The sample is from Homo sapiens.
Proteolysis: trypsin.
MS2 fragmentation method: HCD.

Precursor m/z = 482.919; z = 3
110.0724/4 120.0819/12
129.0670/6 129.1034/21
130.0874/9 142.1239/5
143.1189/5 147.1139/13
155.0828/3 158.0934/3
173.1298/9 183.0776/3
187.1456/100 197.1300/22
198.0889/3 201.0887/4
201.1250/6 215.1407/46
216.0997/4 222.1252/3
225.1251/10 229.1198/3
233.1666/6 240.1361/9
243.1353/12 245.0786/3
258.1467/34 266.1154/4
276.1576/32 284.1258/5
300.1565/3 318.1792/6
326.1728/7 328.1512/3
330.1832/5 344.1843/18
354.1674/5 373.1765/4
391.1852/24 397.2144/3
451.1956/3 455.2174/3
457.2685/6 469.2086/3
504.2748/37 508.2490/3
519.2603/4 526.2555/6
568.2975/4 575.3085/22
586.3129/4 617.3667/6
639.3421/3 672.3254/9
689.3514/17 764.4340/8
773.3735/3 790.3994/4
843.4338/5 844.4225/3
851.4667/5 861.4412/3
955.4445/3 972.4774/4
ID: TIEIQ[Deamidated]ATNALDEK
Certainty: 99%
Lower-ranked matches: n/a
Chemical formula: C61H103N15O25 | Theoretical neutral mass: 1445.7250 Da | Matched intensity: 77% | Bonds covered: 11 of 12 | Protein match: Leucine zipper transcription factor-like protein 1 (LZTFL1, Q9NQ48) | Taxon: Homo sapiens | Observed mass: 1445.735 Da | Stretches of unproven order: T1-I2
Assignments: 187.1456 [a2], 215.1407 [b2], 504.2748 [y4], 258.1467 [y2-H2O], 276.1576 [y2], 391.1852 [y3], 197.1300 [b2-H2O], 575.3085 [y5], 129.1034 [y1-H2O], 344.1843 [b3], 689.3514 [y6], 147.1139 [y1], 243.1353 [int(IE)], 225.1251 [int(IE-H2O)], 130.0874 [y1-NH3], 672.3254 [y6-NH3], 326.1728 [b3-H2O], 201.1250 [int(LD-CO)], 457.2685 [b4], 843.4338 [y8-H2O], 586.3129 [b5], 216.0997 [int(TN)], 972.4774 [y9-H2O], 790.3994 [y7], 373.1765 [y3-H2O], 568.2975 [b5-H2O], 201.0887 [int(Q[Deamidated]A)], 245.0786 [int(DE)], 773.3735 [y7-NH3], 639.3421 [b6-H2O], 198.0889 [int(TN-H2O)], 300.1565 [int(ALD)], 861.4412 [y8], 229.1198 [int(LD)]